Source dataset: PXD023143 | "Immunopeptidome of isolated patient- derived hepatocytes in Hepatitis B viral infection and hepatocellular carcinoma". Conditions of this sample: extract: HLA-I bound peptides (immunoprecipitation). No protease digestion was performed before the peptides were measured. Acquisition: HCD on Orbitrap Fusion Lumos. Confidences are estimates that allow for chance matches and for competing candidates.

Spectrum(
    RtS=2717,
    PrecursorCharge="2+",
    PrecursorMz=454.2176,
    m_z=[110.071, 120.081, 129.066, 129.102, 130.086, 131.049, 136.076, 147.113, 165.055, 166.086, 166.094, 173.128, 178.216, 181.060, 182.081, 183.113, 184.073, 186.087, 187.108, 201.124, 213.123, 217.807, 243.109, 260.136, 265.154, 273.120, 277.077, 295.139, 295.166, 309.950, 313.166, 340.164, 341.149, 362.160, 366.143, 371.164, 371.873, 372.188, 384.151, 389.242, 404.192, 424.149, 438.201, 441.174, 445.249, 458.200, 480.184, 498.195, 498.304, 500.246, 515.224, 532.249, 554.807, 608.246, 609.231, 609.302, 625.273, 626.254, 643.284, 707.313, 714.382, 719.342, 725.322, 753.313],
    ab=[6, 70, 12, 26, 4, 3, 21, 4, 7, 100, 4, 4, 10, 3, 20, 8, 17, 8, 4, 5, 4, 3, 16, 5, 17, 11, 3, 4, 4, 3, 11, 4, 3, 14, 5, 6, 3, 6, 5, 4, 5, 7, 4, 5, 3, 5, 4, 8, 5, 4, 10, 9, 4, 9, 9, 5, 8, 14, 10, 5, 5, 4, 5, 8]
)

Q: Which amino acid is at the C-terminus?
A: Phenylalanine, F.

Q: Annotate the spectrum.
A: Imm-F at 120.081, b2 at 129.066, y1 at 166.086, internal AN at 186.087, b3 at 243.109, y2 at 265.154, internal QSG at 273.120, b4 at 371.164, internal SGQV at 372.188, b5-NH3 at 441.174, b5 at 458.200, b6-NH3 at 498.195, b6 at 515.224, b7-H2O at 625.273, b7-NH3 at 626.254, b7 at 643.284, b8-NH3 at 725.322

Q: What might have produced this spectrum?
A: GANQSGQVF
ID confidence: 99%
Other possibilities: none found

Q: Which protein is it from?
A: Calponin-2 (CNN2, Q99439), residues 254 to 262.

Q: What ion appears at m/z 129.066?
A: mz=129.066; ion=b2; description=the first 2 residues (GA), charge 1+